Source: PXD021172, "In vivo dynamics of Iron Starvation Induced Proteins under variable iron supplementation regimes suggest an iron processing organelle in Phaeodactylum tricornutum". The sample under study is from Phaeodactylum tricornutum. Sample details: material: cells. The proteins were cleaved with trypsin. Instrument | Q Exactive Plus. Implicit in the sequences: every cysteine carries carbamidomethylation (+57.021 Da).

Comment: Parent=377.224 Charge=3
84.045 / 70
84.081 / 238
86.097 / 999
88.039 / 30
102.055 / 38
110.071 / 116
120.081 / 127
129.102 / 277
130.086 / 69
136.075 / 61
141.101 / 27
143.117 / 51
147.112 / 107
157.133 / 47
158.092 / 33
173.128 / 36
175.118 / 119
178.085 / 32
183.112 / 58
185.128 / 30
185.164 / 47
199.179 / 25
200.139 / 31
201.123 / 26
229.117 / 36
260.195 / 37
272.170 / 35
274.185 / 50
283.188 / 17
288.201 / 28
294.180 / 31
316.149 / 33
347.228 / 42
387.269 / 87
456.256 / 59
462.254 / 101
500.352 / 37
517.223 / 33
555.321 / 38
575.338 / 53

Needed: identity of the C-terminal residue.
Lysine (K)

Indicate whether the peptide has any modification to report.
Modifications to report: none.

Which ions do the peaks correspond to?
- y1+, 147.112
- y2+, 260.195
- y3+, 347.228
- y4+, 462.254
- y5+, 575.338
- b5+, 456.256
- b6+, 555.321
- y1-H2O+, 129.102
- y1-NH3+, 130.086
- SL-CO internal, 173.128
- SL-H2O internal, 183.112
- SL internal, 201.123
- LD internal, 229.117
- LDS internal, 316.149
- imm. K-NH3, 84.081
- imm. L/I, 86.097
- imm. D, 88.039

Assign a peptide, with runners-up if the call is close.
KNVGGVLDSLK
Conf.: 99%

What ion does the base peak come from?
m/z 86.097 is labelled imm. L/I, which refers to the immonium ion of leucine or isoleucine.